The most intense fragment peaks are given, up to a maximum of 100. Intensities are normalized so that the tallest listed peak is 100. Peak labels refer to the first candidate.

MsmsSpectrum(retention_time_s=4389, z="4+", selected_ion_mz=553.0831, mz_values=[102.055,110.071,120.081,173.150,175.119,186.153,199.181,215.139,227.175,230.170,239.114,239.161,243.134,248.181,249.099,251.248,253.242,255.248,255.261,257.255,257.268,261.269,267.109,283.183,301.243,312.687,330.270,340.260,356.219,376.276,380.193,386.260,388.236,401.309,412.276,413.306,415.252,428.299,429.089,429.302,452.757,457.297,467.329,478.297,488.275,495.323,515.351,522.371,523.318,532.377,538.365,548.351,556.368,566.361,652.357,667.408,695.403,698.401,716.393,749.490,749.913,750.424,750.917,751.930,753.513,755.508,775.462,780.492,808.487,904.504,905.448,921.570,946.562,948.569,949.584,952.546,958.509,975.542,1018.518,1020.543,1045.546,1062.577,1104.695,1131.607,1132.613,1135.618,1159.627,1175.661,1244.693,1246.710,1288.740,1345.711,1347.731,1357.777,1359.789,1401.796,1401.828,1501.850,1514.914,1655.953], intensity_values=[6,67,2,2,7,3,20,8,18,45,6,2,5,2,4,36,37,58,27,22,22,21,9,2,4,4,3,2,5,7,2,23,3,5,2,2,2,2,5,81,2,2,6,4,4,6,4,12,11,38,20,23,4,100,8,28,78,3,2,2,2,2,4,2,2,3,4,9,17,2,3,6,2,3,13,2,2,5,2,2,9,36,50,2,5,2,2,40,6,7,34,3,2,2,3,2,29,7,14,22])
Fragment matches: {"immonium E": 102.055, "immonium H": 110.071, "y1": 175.119, "IL-CO internal": 199.181, "EI-CO internal": 215.139, "IL internal": 227.175, "cleaved tag": 230.170, "HE-CO internal": 239.114, "EI internal": 243.134, "HE-H2O internal": 249.099, "HE internal": 267.109, "ILL internal": 340.260, "EIL internal": 356.219, "HEI internal": 380.193, "y4^2": 388.236, "a2": 401.309, "b2-NH3": 412.276, "b2": 429.302, "y5^2": 452.757, "K(+229.16)H-CO internal": 467.329, "y6^2": 488.275, "K(+229.16)H internal": 495.323, "y2-NH3": 515.351, "y2": 532.377, "a3": 538.365, "b3-H2O": 548.351, "b3": 566.361, "a4": 667.408, "b4": 695.403, "y4": 775.462, "a5": 780.492, "b5": 808.487, "y5": 904.504, "b6": 921.570, "y6-NH3": 958.509, "y6": 975.542, "y7-NH3": 1045.546, "y7": 1062.577, "y8": 1175.661, "y9": 1288.740, "y10": 1401.828, "y11": 1514.914}
Best match: AK(+229.16)HEILLISAEQDK(+229.16)R
Confidence: near certain, 99%
PTMs: a TMT 6/10/11-plex tag on K2 and a TMT 6/10/11-plex tag on K14; Elemental formula: C92[13C]8H171N25[15N]2O28; Theoretical neutral mass: 2208.2996 Da; Precursor mass error: +1.7 ppm; Cleavages seen: 12 of 14; Organism: Cyprinodon variegatus; Precursor neutral mass: 2208.303 Da

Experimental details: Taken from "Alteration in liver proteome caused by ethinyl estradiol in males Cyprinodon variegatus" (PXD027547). The sample comes from Cyprinodon variegatus. Sample details: run type: fraction series; material: liver; sex: male; TMT mix: 5 ethinyl estradiol 100 ng/L pools and 5 solvent control (DMSO) pools; time: 7 days exposure. Protein digestion was performed with trypsin. Instrument = LTQ Orbitrap Elite.